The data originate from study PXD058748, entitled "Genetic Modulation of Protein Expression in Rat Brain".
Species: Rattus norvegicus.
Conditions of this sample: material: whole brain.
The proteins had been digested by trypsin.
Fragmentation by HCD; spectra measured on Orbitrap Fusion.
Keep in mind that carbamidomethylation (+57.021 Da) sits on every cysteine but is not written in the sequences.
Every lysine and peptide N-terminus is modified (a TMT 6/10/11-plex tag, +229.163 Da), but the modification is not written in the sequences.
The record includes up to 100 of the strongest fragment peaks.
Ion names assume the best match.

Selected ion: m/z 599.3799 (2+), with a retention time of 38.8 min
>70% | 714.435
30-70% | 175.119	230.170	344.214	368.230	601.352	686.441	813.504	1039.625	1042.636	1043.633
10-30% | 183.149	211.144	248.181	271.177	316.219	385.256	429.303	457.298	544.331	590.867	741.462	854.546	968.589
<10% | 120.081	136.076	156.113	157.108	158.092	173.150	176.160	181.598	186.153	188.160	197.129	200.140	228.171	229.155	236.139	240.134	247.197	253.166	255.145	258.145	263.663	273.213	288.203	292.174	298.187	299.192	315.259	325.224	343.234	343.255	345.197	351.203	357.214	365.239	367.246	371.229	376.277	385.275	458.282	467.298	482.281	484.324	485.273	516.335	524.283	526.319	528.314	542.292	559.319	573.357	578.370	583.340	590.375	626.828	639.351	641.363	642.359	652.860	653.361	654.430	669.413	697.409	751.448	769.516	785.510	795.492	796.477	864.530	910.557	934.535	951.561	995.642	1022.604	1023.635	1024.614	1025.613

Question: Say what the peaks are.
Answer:
y1 +R	175.119
y2 +I	288.203
y3 +P	385.256
y4 +V	484.324
y6 +GL	654.430
y7 +S	741.462
y8 +L	854.546
b1 +N	344.214
b2 +L	457.298
b3 +S	544.331
b4 +G	601.352
b5 +L	714.435
b6 +V	813.504
b7 +P	910.557
b8 +I	1023.635
y1-H2O	157.108
y1-NH3	158.092
y2-NH3	271.177
y3-H2O	367.246
y3-NH3	368.230
y4-NH3	467.298
b3-H2O	526.319
b4-H2O	583.340
b5-NH3	697.409
b6-H2O	795.492
b6-NH3	796.477
a1	316.219
a2	429.303
a3	516.335
a4	573.357
a5	686.441
a6	785.510
a8	995.642
p-H2O++	590.375
p-NH3++	590.867
internal PI-CO	183.149
internal VP	197.129
internal PI	211.144
internal LSG-H2O	240.134
internal LSG	258.145
internal SGLV	357.214
internal LSGL	371.229
intact tag	230.170

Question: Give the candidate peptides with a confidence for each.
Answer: {"NLSGLVPIR": "99%"}

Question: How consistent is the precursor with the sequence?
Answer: Using the theoretical m/z of 599.3795, one obtains an error of +0.7 ppm.